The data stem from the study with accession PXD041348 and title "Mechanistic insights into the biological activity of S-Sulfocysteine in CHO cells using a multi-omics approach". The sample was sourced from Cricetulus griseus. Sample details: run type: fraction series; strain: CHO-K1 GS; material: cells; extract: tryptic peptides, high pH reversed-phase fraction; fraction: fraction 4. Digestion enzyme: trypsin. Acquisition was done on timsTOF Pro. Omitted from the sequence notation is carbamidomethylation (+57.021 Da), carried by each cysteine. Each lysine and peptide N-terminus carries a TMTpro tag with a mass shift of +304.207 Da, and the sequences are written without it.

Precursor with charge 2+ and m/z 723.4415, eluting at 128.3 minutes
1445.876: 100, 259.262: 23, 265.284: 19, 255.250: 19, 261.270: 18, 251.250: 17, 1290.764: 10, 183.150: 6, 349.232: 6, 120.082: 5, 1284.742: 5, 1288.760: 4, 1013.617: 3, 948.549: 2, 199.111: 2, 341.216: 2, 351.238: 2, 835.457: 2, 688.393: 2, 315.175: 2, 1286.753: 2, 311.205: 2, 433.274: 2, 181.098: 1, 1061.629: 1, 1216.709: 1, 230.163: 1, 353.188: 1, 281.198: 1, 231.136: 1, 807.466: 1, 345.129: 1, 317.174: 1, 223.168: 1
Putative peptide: GAPTGFILPIR
Confidence: probable
Lower-ranked matches: nothing close
Modified residues: only the fixed ones; Calculated monoisotopic mass: 1444.8727 Da; Precursor error: -2.9 ppm; Backbone bonds with an ion: 5 of 10; Neutral mass: 1444.868 Da; Order taken from the database: G1-A2, P3-G5, P9-R11
Annotation: 1013.62 (y9+) | 433.27 (b2+) | 688.39 (b5+) | 835.46 (b6+) | 948.55 (b7+) | 1061.63 (b8+) | 807.47 (a6+) | 1445.88 (parent+) | 120.08 (Imm-F)